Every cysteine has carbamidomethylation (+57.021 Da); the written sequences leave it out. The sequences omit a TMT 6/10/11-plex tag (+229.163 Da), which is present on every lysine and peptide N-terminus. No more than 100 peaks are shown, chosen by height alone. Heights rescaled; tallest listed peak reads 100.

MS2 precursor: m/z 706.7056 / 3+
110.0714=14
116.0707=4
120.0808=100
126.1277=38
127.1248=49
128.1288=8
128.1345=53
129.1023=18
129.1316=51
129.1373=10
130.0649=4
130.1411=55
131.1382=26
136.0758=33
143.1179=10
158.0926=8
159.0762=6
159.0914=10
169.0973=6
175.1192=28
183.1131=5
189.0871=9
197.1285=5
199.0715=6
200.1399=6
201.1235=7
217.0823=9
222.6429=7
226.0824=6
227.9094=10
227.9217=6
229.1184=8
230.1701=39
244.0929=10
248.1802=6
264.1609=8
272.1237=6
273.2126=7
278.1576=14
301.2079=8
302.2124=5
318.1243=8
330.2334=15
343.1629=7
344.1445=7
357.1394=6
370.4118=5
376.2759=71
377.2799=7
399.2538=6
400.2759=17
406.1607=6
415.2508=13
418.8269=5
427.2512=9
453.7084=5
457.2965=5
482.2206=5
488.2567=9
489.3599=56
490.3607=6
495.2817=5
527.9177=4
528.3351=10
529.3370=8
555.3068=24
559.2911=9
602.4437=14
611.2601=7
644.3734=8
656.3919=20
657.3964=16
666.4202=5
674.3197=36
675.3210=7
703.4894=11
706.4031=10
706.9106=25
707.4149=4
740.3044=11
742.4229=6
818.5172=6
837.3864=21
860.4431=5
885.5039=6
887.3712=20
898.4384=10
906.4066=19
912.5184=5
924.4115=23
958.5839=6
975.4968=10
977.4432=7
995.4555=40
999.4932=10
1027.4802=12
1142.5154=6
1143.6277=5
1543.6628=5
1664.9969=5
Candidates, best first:
1) EEADYSAFGTDTLIK - firm, 99%
Chemical formula: C89[13C]8H150N18[15N]2O32
Precursor error: +0.7 ppm
Intensity explained: 58%
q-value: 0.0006
Species: Homo sapiens
Stretches of unproven order: E1-E2, G9-T10
Fragment annotation:
120.0808  immonium F
376.2759  y1
489.3599  y2
130.1411  tag reporter
128.1345  tag reporter
129.1316  tag reporter
127.1248  tag reporter
995.4555  b7
230.1701  whole tag
126.1277  tag reporter
674.3197  b4
136.0758  immonium Y
131.1382  tag reporter
924.4115  b6
837.3864  b5
906.4066  b6-H2O
602.4437  y3
703.4894  y4
129.1373  tag reporter
559.2911  b3
217.0823  TD internal
488.2567  b2
189.0871  TD-CO internal
128.1288  tag reporter
977.4432  b7-H2O
675.3210  b4 M+1
377.2799  y1 M+1
958.5839  y7-H2O
818.5172  y5
199.0715  TD-H2O internal
490.3607  y2 M+1
1142.5154  b8
159.0762  SA internal

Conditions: Origin (species): Homo sapiens. The sample: strain: HEK293; material: cell lysate; treatment: anti-myc co-immunoprecipitation (PMP22 bait); extract: anti-myc immunoprecipitate; method: TMT 6-plex, MudPIT LC-MS/MS. Enzymatic digestion was performed using trypsin. Fragmentation mode: HCD.